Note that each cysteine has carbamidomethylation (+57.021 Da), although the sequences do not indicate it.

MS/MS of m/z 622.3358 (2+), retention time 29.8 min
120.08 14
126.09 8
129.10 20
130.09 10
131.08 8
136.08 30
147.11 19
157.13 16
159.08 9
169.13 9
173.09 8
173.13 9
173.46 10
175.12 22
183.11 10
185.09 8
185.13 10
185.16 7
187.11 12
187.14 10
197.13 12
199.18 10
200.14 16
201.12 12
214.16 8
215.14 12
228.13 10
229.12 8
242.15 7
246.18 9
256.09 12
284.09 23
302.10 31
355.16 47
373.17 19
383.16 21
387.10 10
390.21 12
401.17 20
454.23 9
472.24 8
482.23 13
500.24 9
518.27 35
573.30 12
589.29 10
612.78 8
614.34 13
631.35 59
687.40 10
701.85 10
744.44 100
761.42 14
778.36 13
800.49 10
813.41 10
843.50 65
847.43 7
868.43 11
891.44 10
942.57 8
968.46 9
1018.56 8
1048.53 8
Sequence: EGDVVLLQNTR
Est. probability: 99%
Close rivals: -
Modifications: none | Chemical formula: C52H90N16O19 | Precursor mass error: +0.2 ppm | Bond coverage: 7 of 10 | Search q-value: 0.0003 | Measured neutral mass: 1242.657 Da | Order taken from the database: E1-D3, N9-T10
Ion assignments:
159.08: a2
175.12: y1
214.16: internal LQ-CO
242.15: internal LQ
284.09: b3-H2O
302.10: b3
373.17: a4
383.16: b4-H2O
390.21: y3
401.17: b4
472.24: a5
482.23: b5-H2O
500.24: b5
518.27: y4
631.35: y5
744.44: y6
843.50: y7
942.57: y8

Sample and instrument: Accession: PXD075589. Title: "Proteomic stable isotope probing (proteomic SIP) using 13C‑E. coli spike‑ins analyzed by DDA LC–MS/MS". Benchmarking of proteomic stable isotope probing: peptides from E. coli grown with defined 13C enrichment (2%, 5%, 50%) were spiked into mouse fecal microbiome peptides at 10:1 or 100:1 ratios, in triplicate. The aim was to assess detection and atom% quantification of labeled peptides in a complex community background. Experimental condition: organism: mouse gut microbiome with Escherichia coli spike-in; material: feces peptides spiked with E. coli peptides; treatment: 13C-labeled E. coli peptide spike-in; dose: 2 atom% 13C. Enzyme: trypsin. Spectra were acquired by HCD fragmentation; the instrument was Orbitrap Fusion.